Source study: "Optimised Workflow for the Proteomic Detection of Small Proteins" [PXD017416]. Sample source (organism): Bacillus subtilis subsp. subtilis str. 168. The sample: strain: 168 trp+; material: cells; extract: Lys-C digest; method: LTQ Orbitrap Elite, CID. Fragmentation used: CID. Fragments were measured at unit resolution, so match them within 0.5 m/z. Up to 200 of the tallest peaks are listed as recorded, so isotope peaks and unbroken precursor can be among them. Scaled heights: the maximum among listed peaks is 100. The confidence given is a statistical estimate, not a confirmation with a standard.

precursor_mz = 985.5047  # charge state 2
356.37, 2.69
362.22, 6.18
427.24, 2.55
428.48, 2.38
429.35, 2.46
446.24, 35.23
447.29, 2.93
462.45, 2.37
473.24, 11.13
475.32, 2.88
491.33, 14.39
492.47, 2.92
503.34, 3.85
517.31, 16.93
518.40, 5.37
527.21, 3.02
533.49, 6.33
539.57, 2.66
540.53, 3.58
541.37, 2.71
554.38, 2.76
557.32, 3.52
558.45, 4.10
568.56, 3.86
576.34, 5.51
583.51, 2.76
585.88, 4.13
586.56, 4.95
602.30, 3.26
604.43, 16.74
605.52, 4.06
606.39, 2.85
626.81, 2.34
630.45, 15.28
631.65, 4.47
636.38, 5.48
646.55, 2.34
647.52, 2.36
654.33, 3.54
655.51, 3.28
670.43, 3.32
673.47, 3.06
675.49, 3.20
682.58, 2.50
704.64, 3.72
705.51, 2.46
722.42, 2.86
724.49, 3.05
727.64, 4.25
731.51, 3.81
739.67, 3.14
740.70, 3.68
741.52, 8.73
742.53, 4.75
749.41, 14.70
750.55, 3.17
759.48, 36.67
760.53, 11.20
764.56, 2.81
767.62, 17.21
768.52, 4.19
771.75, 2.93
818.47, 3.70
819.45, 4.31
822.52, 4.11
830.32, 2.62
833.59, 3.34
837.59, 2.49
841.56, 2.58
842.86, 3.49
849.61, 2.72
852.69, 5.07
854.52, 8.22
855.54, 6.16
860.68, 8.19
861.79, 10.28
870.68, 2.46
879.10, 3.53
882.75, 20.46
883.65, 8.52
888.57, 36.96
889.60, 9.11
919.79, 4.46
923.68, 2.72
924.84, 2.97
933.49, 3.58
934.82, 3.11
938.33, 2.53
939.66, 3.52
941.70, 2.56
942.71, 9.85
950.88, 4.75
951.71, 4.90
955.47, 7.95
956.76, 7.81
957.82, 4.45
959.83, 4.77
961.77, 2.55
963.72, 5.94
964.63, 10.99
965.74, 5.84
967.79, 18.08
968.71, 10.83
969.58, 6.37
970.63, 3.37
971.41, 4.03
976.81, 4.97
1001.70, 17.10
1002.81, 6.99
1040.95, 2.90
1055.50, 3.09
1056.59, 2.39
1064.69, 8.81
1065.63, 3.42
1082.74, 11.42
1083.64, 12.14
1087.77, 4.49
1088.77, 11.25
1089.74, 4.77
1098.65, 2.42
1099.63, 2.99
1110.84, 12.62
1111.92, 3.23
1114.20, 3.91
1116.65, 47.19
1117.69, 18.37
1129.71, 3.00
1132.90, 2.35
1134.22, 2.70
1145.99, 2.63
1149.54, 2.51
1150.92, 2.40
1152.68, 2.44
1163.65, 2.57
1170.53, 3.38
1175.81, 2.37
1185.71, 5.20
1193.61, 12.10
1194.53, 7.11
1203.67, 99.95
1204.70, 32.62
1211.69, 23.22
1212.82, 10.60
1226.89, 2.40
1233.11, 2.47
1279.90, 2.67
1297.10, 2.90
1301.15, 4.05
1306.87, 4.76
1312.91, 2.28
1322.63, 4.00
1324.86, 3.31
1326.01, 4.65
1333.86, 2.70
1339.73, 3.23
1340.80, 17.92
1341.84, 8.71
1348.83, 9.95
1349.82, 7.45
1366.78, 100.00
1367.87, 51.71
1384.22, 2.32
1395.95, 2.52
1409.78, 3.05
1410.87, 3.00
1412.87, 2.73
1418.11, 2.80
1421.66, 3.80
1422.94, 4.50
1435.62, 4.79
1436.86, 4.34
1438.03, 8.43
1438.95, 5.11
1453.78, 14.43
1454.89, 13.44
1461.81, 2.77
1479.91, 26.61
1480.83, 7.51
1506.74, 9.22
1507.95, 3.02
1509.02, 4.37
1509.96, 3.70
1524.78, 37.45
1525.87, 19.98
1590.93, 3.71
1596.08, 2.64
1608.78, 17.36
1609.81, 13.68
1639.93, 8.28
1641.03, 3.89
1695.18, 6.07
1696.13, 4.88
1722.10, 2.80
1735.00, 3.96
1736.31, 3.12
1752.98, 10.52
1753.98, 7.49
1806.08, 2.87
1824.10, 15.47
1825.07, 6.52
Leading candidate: TFIEIYSDLEELADIAK
Match confidence: very strong
Mods: none; Molecular formula: C90H140N18O31; Monoisotopic mass: 1968.9932 Da; Bonds covered: 15 of 16; From protein: Regulatory protein DegR (degR, P68731)
Assigned peaks: 362.22 is b3, 429.35 is y4-NH3, 446.24 is y4, 447.29 is y4 isotope, 473.24 is b4-H2O, 491.33 is b4, 492.47 is b4 isotope, 517.31 is y5, 518.40 is y5 isotope, 604.43 is b5, 605.52 is b5 isotope, 630.45 is y6, 631.65 is y6 isotope, 741.52 is y7-H2O, 749.41 is b6-H2O, 750.55 is b6-H2O isotope, 759.48 is y7, 760.53 is y7 isotope, 767.62 is b6, 768.52 is b6 isotope, 854.52 is b7, 861.79 is y15²⁺, 888.57 is y8, 889.60 is y8 isotope, 1001.70 is y9, 1002.81 is y9 isotope, 1064.69 is b9-H2O, 1065.63 is b9-H2O isotope, 1082.74 is b9, 1098.65 is y10-H2O, 1099.63 is y10-NH3, 1116.65 is y10, 1117.69 is y10 isotope, 1185.71 is y11-H2O, 1193.61 is b10-H2O, 1194.53 is b10-H2O isotope, 1203.67 is y11, 1204.70 is y11 isotope, 1211.69 is b10, 1212.82 is b10 isotope, 1340.80 is b11, 1341.84 is b11 isotope, 1348.83 is y12-H2O, 1366.78 is y12, 1367.87 is y12 isotope, 1453.78 is b12, 1454.89 is b12 isotope, 1461.81 is y13-H2O, 1479.91 is y13, 1480.83 is y13 isotope, 1506.74 is b13-H2O, 1524.78 is b13, 1525.87 is b13 isotope, 1608.78 is y14, 1609.81 is y14 isotope, 1639.93 is b14, 1641.03 is b14 isotope, 1735.00 is b15-H2O, 1752.98 is b15, 1753.98 is b15 isotope, 1824.10 is b16, 1825.07 is b16 isotope